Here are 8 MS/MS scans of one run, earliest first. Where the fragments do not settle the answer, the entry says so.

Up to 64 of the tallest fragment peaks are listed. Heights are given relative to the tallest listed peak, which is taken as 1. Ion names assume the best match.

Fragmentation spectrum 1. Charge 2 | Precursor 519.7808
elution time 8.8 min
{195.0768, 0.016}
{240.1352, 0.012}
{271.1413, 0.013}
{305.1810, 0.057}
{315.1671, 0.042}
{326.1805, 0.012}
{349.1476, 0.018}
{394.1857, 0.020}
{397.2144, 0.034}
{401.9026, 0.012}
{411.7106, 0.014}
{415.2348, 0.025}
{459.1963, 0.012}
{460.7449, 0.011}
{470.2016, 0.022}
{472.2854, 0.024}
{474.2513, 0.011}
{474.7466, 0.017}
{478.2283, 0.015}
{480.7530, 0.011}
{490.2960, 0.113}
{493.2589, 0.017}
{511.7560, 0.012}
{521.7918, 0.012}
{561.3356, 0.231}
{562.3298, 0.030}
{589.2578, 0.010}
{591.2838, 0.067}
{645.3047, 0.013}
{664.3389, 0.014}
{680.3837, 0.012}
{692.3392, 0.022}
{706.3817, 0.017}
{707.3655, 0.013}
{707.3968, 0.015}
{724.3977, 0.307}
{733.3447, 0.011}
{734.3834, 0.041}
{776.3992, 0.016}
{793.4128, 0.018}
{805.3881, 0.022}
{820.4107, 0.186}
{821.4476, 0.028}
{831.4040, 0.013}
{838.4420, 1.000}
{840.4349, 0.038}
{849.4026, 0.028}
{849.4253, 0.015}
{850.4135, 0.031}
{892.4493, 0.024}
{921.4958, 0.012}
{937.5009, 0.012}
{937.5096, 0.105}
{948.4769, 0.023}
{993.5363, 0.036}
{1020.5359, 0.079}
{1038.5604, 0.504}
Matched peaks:
305.1810 y3
490.2960 y4
561.3356 y5
724.3977 y6
838.4420 y7
937.5096 y8
315.1671 b3
478.2283 b4
734.3834 b6
892.4493 b8
472.2854 y4-H2O
706.3817 y6-H2O
707.3655 y6-NH3
460.7449 y8-NH3++
1038.5604 precursor
349.1476 int(NYA)
Leading candidate: TVNYAK[+57.0215]GTK (0.75)

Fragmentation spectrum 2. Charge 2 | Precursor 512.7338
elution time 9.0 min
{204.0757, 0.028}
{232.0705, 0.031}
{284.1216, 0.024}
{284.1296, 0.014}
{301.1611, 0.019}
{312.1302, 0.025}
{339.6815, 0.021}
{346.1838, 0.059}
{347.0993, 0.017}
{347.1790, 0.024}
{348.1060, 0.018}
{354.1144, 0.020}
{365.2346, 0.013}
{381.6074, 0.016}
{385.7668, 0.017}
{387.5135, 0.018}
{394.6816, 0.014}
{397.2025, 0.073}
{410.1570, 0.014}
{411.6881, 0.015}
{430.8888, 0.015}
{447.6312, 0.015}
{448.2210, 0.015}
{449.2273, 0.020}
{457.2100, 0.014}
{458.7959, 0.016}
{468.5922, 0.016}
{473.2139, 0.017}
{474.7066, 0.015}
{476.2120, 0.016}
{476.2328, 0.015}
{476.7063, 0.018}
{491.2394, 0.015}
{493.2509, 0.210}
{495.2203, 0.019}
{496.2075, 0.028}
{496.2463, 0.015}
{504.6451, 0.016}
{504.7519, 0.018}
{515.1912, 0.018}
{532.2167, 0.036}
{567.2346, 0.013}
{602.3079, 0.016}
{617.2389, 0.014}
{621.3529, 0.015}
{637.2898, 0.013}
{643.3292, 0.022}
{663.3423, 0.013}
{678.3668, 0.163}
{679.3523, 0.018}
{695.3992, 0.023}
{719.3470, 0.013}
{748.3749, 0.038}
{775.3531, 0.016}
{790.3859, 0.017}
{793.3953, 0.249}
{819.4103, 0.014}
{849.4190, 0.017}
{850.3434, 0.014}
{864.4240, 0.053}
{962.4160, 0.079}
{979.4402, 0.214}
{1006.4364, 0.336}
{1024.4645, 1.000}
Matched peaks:
346.1838 y3
493.2509 y4
678.3668 y5
339.6815 y5++
793.3953 y6
397.2025 y6++
864.4240 y7
232.0705 b2
347.0993 b3
532.2167 b4
850.3434 b7
476.2328 y4-NH3
515.1912 b4-NH3
1024.4645 precursor
448.2210 int(DK[+57.0215]F)
Leading candidate: C[+57.0215]ADK[+57.0215]FGNR (0.75)

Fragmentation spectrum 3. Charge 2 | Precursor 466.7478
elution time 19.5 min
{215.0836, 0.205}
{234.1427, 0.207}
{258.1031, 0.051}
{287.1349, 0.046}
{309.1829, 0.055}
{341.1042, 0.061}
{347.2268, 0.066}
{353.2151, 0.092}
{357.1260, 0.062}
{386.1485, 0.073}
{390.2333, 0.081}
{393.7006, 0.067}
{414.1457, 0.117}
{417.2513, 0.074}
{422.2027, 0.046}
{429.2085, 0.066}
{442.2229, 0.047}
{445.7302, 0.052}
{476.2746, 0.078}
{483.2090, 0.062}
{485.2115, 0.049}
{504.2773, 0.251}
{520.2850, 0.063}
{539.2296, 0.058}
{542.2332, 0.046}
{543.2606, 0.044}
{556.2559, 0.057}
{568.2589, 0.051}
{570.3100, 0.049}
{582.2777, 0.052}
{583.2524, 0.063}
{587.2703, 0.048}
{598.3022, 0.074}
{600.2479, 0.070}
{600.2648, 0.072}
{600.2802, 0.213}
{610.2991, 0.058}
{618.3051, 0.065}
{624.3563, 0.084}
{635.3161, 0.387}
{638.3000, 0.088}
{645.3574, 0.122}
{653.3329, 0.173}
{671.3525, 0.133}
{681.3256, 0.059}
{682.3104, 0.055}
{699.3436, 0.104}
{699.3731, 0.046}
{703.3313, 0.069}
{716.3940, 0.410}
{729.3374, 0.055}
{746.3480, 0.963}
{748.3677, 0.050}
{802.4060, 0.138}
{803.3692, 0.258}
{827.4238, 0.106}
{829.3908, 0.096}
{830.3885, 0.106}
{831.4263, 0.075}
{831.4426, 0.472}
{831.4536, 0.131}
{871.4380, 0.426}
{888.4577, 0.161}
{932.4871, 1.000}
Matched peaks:
234.1427 y2
390.2333 y4
504.2773 y5
635.3161 y6
831.4426 y8
429.2085 b4
543.2606 b5
600.2802 b6
699.3436 b7
582.2777 b6-H2O
583.2524 b6-NH3
681.3256 b7-H2O
682.3104 b7-NH3
671.3525 a7
932.4871 precursor
386.1485 int(T[-18.0106]MNG)
Leading candidate: TLT[-18.0106]MNGVSK (0.70); T[-18.0106]LTMNGVSK (0.20)
These differ only in where the modification sits.
Protein: Aminotransferase (CCNA_01603, A0A0H3C8I0) | Location: 231-239

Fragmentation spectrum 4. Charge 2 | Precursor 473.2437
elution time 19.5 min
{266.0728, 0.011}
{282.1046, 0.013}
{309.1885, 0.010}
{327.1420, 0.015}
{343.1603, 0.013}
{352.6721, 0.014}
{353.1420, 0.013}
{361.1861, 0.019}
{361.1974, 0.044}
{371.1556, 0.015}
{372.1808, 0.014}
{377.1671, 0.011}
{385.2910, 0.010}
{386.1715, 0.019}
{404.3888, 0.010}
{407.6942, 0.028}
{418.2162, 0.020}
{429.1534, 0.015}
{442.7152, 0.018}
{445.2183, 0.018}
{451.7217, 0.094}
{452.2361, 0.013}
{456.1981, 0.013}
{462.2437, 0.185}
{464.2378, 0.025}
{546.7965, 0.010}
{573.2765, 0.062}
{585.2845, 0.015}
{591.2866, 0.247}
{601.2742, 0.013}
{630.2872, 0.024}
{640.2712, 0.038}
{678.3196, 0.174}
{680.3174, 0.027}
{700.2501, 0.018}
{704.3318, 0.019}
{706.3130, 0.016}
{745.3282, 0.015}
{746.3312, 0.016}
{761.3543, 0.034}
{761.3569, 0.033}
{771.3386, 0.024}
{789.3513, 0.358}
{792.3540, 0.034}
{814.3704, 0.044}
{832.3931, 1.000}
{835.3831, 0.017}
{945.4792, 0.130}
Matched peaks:
361.1974 y2
462.2437 y3
591.2866 y4
678.3196 y5
761.3569 y6
832.3931 y7
585.2845 b6
445.2183 y3-NH3
573.2765 y4-H2O
407.6942 y7-H2O++
464.2378 precursor-H2O++
945.4792 precursor
371.1556 int(AT[-18.0106]SE)
Leading candidate: IAT[-18.0106]SETWR (0.85)
Modified residues: dehydration on T3 | Monoisotopic mass: 944.4716 Da | Matched intensity: 65% | Cleavages seen: 6 of 7 | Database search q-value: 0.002 | Protein: Single-stranded DNA-binding protein (ssb, Q9A894) | Location: 34-41 | Residues the ladder does not order: W7-R8

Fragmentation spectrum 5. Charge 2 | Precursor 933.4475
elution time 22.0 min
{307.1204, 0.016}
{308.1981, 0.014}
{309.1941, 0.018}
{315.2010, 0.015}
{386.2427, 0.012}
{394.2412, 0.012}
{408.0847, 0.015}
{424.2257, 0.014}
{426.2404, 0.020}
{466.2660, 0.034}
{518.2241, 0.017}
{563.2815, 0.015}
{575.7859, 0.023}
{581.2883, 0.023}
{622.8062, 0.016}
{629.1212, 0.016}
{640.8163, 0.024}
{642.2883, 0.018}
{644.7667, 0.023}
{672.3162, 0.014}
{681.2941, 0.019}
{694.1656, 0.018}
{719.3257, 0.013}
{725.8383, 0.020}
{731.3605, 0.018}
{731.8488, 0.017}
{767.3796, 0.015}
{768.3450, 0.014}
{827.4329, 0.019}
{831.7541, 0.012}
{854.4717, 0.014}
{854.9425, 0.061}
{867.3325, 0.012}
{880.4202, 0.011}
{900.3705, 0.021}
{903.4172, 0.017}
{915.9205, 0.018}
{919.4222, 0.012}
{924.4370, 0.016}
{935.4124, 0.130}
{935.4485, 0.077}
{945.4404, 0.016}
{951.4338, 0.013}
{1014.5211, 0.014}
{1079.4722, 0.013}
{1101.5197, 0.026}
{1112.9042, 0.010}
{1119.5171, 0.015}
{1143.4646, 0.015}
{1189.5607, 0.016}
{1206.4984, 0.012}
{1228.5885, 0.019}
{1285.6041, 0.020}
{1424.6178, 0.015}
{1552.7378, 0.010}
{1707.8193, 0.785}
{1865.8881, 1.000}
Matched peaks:
315.2010 y3
386.2427 y4
827.4329 y9
1228.5885 y13
1285.6041 y14
1707.8193 y18
466.2660 b5
581.2883 b6
924.4370 b10
563.2815 b6-H2O
1079.4722 b12-NH3
1865.8881 precursor
308.1981 int(PPL)
Leading candidate: GTPPLN[+0.9840]GQSADGPTADAPAK (0.90)
Modified residues: deamidation on N6 | Monoisotopic mass: 1864.8803 Da | Matched intensity: 68% | Cleavages seen: 8 of 19 | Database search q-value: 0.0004 | Protein: Uncharacterized protein (CCNA_00765, A0A0H3C5I4) | Location: 50-69 | Residues the ladder does not order: G1-T2, P3-L5, Q8-A10, G12-D16, P18-K20

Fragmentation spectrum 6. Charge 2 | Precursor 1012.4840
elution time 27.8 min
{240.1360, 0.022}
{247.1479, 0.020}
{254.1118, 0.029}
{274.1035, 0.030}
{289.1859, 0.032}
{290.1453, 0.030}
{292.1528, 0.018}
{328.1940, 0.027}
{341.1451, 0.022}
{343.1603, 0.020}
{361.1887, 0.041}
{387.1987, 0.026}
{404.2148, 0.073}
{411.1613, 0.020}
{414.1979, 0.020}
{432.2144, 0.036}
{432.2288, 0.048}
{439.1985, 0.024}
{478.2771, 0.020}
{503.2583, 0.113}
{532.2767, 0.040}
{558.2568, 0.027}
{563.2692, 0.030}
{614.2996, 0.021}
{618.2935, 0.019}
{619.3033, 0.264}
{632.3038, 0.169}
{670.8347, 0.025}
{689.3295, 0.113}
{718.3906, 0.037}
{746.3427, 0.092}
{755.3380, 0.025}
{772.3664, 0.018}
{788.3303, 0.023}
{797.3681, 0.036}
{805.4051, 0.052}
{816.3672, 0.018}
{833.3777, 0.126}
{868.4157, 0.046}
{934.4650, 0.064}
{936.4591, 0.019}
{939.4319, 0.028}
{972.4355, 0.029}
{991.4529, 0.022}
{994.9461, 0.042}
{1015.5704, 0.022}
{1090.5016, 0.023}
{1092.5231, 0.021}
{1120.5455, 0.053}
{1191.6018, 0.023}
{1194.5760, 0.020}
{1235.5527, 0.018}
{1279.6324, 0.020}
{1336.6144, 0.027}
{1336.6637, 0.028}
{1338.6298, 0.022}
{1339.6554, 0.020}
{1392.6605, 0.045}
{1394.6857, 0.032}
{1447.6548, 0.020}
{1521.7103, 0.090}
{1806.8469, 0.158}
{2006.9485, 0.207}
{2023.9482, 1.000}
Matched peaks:
289.1859 y3
404.2148 y4
532.2767 y6
619.3033 y7
805.4051 y9
934.4650 y10
1120.5455 y12
1191.6018 y13
1392.6605 y16
1521.7103 y17
290.1453 b3
361.1887 b4
432.2288 b5
503.2583 b6
632.3038 b7
689.3295 b8
746.3427 b9
833.3777 b10
991.4529 b12
1090.5016 b13
1806.8469 b21
614.2996 b7-H2O
2023.9482 precursor
343.1603 int(AAAE)
Leading candidate: AFAAAAEGGSASVESVSGADAAK (0.99)
Modified residues: none | Monoisotopic mass: 2022.9494 Da | Matched intensity: 69% | Cleavages seen: 17 of 22 | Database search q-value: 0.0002 | Protein: Electron transfer flavoprotein subunit alpha (CCNA_00763, A0A0H3C7R1) | Location: 151-173 | Residues the ladder does not order: A1-A3, S15-V16, G18-A19, A22-K23

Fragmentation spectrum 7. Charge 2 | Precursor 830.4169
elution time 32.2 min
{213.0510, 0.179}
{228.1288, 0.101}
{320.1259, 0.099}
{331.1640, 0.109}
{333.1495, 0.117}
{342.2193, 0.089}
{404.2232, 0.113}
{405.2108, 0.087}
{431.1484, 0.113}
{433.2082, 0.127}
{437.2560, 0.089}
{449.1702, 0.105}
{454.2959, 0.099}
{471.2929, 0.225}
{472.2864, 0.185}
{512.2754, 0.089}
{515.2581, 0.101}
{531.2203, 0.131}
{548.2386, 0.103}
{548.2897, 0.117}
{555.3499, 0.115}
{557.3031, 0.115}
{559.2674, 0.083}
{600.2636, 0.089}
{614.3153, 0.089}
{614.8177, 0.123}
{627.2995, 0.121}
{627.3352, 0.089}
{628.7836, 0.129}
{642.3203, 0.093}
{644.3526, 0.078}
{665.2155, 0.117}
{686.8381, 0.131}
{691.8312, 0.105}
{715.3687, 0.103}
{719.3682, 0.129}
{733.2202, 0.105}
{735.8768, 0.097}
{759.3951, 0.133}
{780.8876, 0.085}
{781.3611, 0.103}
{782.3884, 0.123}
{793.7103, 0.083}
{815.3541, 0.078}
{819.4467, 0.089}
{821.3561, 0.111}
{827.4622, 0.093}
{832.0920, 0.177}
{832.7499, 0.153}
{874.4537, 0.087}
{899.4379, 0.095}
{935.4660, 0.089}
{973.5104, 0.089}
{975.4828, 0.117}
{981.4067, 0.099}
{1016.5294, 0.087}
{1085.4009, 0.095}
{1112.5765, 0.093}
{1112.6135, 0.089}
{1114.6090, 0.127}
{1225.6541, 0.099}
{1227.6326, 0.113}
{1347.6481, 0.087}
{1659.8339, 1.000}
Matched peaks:
471.2929 y4
827.4622 y7
1112.5765 y10
1227.6326 y11
614.3153 y11++
780.8876 y14++
433.2082 b4
548.2386 b5
548.2897 y10-NH3++
815.3541 b8-H2O
405.2108 a4
1659.8339 precursor
614.8177 y11++ isotope
Leading candidate: VEGFDPSTVQQ[+0.9840]PINK (0.30); VEGFDPSTVQ[+0.9840]QPINK (0.25)
These differ only in where the modification sits.

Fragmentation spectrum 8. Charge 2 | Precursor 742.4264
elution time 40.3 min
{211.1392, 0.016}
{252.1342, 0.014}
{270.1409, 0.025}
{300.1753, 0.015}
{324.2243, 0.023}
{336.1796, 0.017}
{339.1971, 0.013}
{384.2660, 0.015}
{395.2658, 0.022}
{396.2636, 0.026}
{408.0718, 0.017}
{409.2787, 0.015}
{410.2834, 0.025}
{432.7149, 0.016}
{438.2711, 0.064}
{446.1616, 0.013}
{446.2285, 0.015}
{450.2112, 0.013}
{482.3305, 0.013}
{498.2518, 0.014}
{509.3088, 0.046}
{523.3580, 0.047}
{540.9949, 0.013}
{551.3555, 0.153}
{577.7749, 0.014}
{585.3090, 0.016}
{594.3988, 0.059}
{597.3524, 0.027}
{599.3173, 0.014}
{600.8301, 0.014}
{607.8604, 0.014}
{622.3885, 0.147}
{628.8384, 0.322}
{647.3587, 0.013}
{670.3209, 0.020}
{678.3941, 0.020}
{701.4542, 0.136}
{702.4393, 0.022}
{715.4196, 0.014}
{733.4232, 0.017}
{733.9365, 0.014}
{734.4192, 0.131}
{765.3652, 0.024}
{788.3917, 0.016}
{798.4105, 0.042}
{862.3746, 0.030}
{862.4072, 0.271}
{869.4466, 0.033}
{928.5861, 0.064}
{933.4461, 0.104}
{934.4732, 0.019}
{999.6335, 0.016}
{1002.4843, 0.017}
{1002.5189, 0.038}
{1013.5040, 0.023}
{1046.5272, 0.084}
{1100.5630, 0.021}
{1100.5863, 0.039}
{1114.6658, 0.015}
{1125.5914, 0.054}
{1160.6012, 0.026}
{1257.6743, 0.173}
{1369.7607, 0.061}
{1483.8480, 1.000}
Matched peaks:
701.4542 y6
928.5861 y8
999.6335 y9
607.8604 y11++
270.1409 b3
670.3209 b7
1125.5914 b11
1369.7607 y13-NH3
252.1342 b3-H2O
733.4232 precursor-H2O++
1483.8480 precursor
Leading candidate: PATTNANITQLLVK (0.80)

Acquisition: The sample originates from Caulobacter vibrioides NA1000. Conditions of this sample: strain: NA1000; medium: PYE. Protease used: trypsin. The spectra were recorded on timsTOF Pro.